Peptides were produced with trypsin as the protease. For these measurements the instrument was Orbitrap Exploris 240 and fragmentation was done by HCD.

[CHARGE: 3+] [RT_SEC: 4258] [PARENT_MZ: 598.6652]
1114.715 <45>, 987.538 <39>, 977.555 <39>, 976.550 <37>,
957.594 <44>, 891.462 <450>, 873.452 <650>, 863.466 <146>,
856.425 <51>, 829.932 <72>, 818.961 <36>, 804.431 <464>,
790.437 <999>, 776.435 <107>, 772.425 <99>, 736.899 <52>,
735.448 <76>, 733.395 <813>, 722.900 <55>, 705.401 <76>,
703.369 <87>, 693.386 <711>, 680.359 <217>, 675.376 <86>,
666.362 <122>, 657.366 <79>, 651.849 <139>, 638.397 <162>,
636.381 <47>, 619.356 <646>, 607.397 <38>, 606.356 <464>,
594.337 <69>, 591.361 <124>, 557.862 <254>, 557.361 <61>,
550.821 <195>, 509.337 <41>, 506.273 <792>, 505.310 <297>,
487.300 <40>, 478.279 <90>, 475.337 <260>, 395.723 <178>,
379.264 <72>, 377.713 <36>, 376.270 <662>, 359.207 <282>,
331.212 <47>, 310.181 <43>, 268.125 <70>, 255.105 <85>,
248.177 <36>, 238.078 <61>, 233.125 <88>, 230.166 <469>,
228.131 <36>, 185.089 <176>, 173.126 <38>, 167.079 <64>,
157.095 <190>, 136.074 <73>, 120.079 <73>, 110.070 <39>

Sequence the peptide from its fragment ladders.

Since the precursor at m/z 598.6652 has charge 3+, its neutral mass is 1792.974 Da.

y ions: C-terminus first, starting mass water plus a proton (19.018):
y1 376.270: +357.252 = K(+229.16)
y2 505.310: +129.040 = E
y3 606.356: +101.046 = T
y4 693.386: +87.030 = S
y5 790.437: +97.051 = P
How far from the last y ion to MH+? 1003.54 = a gap (residues unknown)

Series: b; read from: N-terminus; start: a proton (1.007):
b1 359.207: +358.200 = E with the terminal +229.16
b2 506.273: +147.066 = F
b3 619.356: +113.083 = L/I
b4 733.395: +114.039 = N
b5 804.431: +71.036 = A
b6 891.462: +87.031 = S

Between the cleavages of b 891.462 and y 790.437, by the precursor mass: 113.09 = L/I

The match is the peptide [TMT6plex]-EFLNASLPSTEK[TMT6plex]. Its calculated mass is 1792.998 Da. Telling L from I takes more than these masses.

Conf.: very strong
Fragment ions: 376.27 [y1 +K[TMT6plex]], 505.31 [y2 +E], 606.36 [y3 +T], 693.39 [y4 +S], 790.44 [y5 +P], 395.72 [y5 2+], 359.21 [b1 +[TMT6plex]-E], 506.27 [b2 +F], 619.36 [b3 +L], 733.40 [b4 +N], 804.43 [b5 +A], 891.46 [b6 +S], 487.30 [y2-H2O], 675.38 [y4-H2O], 772.43 [y5-H2O], 873.45 [b6-H2O], 331.21 [a1], 478.28 [a2], 591.36 [a3], 705.40 [a4], 776.44 [a5], 863.47 [a6], 157.10 [PS-CO internal], 167.08 [PS-H2O internal], 185.09 [PS internal], 228.13 [LN internal], 120.08 [immonium F], 230.17 [cleaved tag]